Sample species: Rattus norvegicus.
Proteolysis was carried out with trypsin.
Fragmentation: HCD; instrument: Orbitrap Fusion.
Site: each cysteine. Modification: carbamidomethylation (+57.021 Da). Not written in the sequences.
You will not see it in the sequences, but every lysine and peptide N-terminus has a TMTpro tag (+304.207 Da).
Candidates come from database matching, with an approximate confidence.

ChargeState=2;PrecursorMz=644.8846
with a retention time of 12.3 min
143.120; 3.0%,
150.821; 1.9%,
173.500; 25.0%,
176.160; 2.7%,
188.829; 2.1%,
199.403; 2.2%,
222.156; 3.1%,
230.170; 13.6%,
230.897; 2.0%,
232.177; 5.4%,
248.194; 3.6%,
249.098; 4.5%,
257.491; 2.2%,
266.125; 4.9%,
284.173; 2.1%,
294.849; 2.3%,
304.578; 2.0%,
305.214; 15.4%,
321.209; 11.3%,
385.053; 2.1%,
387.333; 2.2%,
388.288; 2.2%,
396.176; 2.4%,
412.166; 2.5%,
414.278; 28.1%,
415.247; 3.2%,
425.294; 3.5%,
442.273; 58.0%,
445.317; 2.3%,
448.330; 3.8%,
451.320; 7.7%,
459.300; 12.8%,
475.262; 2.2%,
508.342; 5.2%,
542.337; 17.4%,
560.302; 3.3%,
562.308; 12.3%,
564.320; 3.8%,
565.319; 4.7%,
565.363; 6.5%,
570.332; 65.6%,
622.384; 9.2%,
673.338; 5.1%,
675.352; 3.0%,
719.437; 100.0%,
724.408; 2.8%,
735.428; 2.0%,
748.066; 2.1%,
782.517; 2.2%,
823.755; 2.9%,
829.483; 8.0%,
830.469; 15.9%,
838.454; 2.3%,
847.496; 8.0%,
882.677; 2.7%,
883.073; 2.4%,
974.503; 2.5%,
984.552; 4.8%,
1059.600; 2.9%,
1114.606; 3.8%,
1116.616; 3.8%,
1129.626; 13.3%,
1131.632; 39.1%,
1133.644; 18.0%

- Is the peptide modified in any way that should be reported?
  No modification to report.

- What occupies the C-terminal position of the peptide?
  K (lysine).

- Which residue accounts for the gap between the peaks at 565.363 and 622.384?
  Spacing 57.021 -> glycine (G), residue mass 57.021.

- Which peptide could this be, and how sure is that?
  HQPGGGK (confidence 0.99)

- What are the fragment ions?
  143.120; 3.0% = ?,
150.821; 1.9% = ?,
173.500; 25.0% = ?,
176.160; 2.7% = ?,
188.829; 2.1% = ?,
199.403; 2.2% = ?,
222.156; 3.1% = ?,
230.170; 13.6% = ?,
230.897; 2.0% = ?,
232.177; 5.4% = ?,
248.194; 3.6% = ?,
249.098; 4.5% = ?,
257.491; 2.2% = ?,
266.125; 4.9% = ?,
284.173; 2.1% = ?,
294.849; 2.3% = ?,
304.578; 2.0% = ?,
305.214; 15.4% = whole tag,
321.209; 11.3% = ?,
385.053; 2.1% = ?,
387.333; 2.2% = ?,
388.288; 2.2% = ?,
396.176; 2.4% = ?,
412.166; 2.5% = ?,
414.278; 28.1% = a1,
415.247; 3.2% = ?,
425.294; 3.5% = ?,
442.273; 58.0% = b1,
445.317; 2.3% = ?,
448.330; 3.8% = ?,
451.320; 7.7% = y1,
459.300; 12.8% = ?,
475.262; 2.2% = ?,
508.342; 5.2% = y2,
542.337; 17.4% = a2,
560.302; 3.3% = ?,
562.308; 12.3% = ?,
564.320; 3.8% = ?,
565.319; 4.7% = ?,
565.363; 6.5% = y3,
570.332; 65.6% = b2,
622.384; 9.2% = y4,
673.338; 5.1% = ?,
675.352; 3.0% = ?,
719.437; 100.0% = y5,
724.408; 2.8% = b4,
735.428; 2.0% = ?,
748.066; 2.1% = ?,
782.517; 2.2% = ?,
823.755; 2.9% = ?,
829.483; 8.0% = ?,
830.469; 15.9% = y6-NH3,
838.454; 2.3% = b6,
847.496; 8.0% = y6,
882.677; 2.7% = ?,
883.073; 2.4% = ?,
974.503; 2.5% = ?,
984.552; 4.8% = ?,
1059.600; 2.9% = ?,
1114.606; 3.8% = ?,
1116.616; 3.8% = ?,
1129.626; 13.3% = ?,
1131.632; 39.1% = ?,
1133.644; 18.0% = ?

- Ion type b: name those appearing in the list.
  b1, b2, b4 and b6.

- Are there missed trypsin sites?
  Zero missed sites.

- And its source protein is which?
  Microtubule-associated protein tau (Mapt, P19332), residues 579 to 585 (not unique: other genes encoding it, 1).

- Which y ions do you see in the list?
  y1, y2, y3, y4, y5 and y6.